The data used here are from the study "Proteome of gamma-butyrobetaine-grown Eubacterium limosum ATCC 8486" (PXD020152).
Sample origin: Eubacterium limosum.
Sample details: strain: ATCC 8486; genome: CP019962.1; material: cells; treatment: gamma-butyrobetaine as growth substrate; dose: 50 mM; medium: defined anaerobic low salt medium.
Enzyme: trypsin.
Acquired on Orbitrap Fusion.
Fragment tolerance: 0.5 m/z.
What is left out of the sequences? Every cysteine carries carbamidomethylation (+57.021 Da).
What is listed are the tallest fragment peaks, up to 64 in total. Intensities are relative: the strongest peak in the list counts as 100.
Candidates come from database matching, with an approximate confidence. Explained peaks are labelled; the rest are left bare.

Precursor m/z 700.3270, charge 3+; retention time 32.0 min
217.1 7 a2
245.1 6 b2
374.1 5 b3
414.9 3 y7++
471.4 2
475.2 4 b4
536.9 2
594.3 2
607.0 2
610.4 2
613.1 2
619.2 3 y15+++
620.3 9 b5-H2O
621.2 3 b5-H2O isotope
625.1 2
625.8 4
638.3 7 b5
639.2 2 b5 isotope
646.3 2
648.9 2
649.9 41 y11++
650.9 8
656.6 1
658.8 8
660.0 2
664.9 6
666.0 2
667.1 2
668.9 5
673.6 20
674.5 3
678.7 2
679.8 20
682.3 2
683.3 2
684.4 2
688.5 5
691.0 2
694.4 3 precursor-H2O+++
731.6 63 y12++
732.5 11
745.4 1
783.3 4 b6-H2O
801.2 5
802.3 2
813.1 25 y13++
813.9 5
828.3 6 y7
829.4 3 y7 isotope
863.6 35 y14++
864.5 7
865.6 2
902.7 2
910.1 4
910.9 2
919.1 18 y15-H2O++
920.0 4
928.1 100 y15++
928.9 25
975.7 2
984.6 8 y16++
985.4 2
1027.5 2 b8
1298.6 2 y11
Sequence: MIETYYPEMIPHLSSCK (confident, 99%)
Modifications: only the fixed ones
Chemical formula: C93H143N21O28S3
Share of listed intensity explained: 66%
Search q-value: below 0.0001
Measured neutral mass: 2097.959 Da
Residues whose order the peaks leave open: P7-E8, M9-I10, P11-K17